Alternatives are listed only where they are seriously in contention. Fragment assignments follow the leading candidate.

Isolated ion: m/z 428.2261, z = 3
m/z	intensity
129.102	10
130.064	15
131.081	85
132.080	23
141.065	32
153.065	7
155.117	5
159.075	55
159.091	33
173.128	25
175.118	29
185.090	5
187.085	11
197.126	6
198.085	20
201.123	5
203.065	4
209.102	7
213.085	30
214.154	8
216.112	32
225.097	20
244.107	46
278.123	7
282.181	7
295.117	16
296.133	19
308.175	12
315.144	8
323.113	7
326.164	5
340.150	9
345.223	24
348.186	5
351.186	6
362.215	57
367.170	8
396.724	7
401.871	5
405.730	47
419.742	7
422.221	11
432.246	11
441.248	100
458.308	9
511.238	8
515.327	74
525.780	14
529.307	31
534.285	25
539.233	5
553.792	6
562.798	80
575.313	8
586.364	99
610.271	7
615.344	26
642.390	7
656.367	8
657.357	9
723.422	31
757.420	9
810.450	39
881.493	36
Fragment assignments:
a2 131.08
b2-18 141.07
b2 159.08
imm. W 159.09
y1 175.12
b3-18 198.09
internal HA 209.10
internal GW-28 216.11
internal SH 225.10
internal GW 244.11
internal ASH-18 278.12
internal ASH 296.13
internal GWA 315.14
b7-18^2+ 340.15
y3 345.22
y7^2+ 362.22
internal ASHA 367.17
y8-18^2+ 396.72
y8^2+ 405.73
prec-18^3+ 422.22
y9-18^2+ 432.25
y9^2+ 441.25
y4 458.31
y5 515.33
y10-17^2+ 525.78
y10^2+ 534.29
y11-18^2+ 553.79
y11^2+ 562.80
y6 586.36
y7 723.42
y8 810.45
y9 881.49
Putative peptide: GTGWASHAGIAVR (99%)
PTMs: none | Molecular formula: C56H87N19O16 | Mass error: -1.0 ppm | Cleavages seen: 10 of 12

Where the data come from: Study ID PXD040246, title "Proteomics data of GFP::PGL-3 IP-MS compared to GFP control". Derived from Caenorhabditis elegans. Conditions of this sample: material: embryos; treatment: heat stress (26 °C); extract: GFP-Trap immunoprecipitation. Proteolysis: trypsin. Precursors were fragmented using HCD; instrument: Orbitrap Exploris 480.